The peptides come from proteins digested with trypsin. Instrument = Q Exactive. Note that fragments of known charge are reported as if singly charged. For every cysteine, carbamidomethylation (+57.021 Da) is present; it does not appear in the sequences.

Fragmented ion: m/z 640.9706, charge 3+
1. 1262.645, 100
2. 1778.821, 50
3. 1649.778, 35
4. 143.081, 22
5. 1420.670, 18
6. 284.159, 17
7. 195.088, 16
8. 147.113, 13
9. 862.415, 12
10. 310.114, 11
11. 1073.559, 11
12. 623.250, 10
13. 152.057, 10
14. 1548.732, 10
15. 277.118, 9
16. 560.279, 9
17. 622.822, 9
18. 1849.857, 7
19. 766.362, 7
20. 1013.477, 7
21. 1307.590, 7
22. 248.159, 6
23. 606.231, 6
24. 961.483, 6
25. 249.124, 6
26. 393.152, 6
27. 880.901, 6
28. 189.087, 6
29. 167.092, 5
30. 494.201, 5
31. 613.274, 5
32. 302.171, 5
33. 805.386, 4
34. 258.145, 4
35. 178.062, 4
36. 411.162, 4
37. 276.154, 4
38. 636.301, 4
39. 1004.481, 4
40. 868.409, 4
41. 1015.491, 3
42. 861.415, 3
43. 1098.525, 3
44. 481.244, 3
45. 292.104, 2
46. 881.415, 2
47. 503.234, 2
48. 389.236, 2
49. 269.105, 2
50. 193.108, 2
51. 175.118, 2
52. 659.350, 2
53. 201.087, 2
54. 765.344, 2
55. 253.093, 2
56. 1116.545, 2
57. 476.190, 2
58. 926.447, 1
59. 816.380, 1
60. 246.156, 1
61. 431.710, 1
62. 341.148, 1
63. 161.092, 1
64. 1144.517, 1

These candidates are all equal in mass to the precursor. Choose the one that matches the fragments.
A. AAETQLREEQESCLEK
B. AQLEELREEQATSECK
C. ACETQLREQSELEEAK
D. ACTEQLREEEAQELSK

Candidate A: AAETQLREEQESCLEK. Matched b and y ions stand at 12 for A, 4 for B, 3 for C and 2 for D.

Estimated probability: 99%
Interpreted peaks: 1778.821 y14+; 1649.778 y13+; 143.081 b2+; 1420.670 y11+; 147.113 y1+; 1548.732 y12+; 1849.857 y15+; 766.362 y12-NH3++; 1307.590 y10+; 880.901 y14-H2O++; 258.145 y2-H2O+; 276.154 y2+; 636.301 y5+; 389.236 y3+; 765.344 y6+; 816.380 y13-H2O++